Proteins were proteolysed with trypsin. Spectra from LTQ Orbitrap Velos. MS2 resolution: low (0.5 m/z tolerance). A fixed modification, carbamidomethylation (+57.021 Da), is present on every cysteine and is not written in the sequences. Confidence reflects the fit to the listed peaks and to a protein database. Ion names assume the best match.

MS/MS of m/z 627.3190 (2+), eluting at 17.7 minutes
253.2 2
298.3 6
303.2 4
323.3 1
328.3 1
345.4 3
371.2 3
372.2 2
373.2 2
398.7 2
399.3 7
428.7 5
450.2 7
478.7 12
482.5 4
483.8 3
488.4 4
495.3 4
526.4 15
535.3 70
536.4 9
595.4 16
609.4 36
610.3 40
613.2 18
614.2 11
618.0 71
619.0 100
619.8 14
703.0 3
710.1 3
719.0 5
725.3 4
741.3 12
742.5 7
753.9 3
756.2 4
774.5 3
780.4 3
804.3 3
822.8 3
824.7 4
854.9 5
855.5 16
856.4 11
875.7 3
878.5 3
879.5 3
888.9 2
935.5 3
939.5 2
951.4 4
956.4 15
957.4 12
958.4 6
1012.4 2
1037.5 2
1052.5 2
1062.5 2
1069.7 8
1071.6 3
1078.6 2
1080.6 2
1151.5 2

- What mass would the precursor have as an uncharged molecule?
  1252.623 Da, i.e. (m/z − 1.00728) × 2.

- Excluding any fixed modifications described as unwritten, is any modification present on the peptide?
  Yes, the following: oxidation on M8.

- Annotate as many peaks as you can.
  303.2: y2+ +QR | 450.2: y3+ +M[+15.9949] | 613.2: y4+ +Y | 741.3: y5+ +Q | 855.5: y6+ +N | 956.4: y7+ +T | 478.7: y7++ | 1069.7: y8+ +L | 535.3: y8++ | 298.3: b3+ +AIL | 399.3: b4+ +T | 804.3: b7+ +NQY | 951.4: b8+ +M[+15.9949] | 595.4: y4-H2O+ | 939.5: y7-NH3+ | 526.4: y8-H2O++ | 495.3: b5-H2O+ | 618.0: parent-H2O++ | 742.5: y5+ isotope | 856.4: y6+ isotope

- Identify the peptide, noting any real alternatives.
  #1 AILTNQYM[+15.9949]QR (confidence 0.99)

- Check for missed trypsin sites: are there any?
  There are none.

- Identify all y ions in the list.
  y2, y3, y4, y5, y6, y7 and y8.

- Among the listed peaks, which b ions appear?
  b3, b4, b7 and b8.